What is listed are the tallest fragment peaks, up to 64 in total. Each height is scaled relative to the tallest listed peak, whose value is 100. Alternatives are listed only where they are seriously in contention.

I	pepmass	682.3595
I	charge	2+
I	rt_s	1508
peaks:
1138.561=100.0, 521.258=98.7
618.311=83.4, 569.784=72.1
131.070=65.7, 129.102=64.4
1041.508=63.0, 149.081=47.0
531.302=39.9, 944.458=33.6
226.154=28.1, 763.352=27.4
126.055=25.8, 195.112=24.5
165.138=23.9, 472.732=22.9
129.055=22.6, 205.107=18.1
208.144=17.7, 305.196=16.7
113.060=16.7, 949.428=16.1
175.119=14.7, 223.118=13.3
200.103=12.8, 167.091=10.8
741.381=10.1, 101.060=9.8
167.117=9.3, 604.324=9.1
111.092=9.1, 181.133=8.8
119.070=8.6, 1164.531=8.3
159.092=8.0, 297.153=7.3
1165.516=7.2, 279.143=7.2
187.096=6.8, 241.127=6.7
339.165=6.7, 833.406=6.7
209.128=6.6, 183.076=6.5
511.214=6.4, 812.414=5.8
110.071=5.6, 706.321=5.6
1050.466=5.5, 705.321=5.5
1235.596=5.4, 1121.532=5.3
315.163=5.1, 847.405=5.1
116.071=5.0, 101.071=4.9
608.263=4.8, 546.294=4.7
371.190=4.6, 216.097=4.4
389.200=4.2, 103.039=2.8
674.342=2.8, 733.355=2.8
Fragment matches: imm W at 159.092 | internal-PP-CO at 167.117 | y1 at 175.119 | internal-PP at 195.112 | b2-H2O at 208.144 | b2-NH3 at 209.128 | b2 at 226.154 | b3-H2O at 305.196 | y8++ at 472.732 | internal-PPNSD at 511.214 | y9++ at 521.258 | y4 at 531.302 | y10++ at 569.784 | internal-PPPNSD at 608.263 | y11++ at 618.311 | y6 at 733.355 | b8 at 833.406 | y7 at 847.405 | y8 at 944.458 | y9 at 1041.508 | y10-NH3 at 1121.532 | y10 at 1138.561
Suggested sequence: KPPPPNSDIGWR (0.99)
Calculated mass: 1362.7044 Da | Explained intensity: 55% | Backbone bonds with an ion: 8 of 11

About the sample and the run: This one is from Homo sapiens. Sample conditions: run type: fraction series; strain: MHCC97H; material: cells; health: hepatocellular carcinoma; method: Q Exactive, data-dependent LC-MS/MS. Dissociation method: HCD.